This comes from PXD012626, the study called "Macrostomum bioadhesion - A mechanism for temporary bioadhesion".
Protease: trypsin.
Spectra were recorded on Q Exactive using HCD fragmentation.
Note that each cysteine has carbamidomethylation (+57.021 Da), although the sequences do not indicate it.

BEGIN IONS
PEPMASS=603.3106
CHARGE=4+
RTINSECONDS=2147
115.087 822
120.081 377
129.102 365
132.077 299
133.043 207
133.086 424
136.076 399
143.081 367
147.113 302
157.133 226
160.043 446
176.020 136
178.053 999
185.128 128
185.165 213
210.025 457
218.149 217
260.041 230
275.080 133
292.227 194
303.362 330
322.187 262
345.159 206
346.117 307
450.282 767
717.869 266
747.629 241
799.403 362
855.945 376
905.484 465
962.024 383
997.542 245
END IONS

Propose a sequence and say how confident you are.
{"AANCALVIYHNRYWIDFRK": 0.99}

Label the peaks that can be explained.
ion	m/z
y1	147.11
y3	450.28
y10(2+)	717.87
y11(2+)	799.40
y12(2+)	855.95
y13(2+)	905.48
y14(2+)	962.02
y15(2+)	997.54
b2	143.08
y1-H2O	129.10
a2	115.09
internal AL-CO	157.13
internal AL	185.13
internal NC	275.08
internal CAL	345.16
internal ANC	346.12
immonium F	120.08
immonium C(cam)	133.04
immonium Y	136.08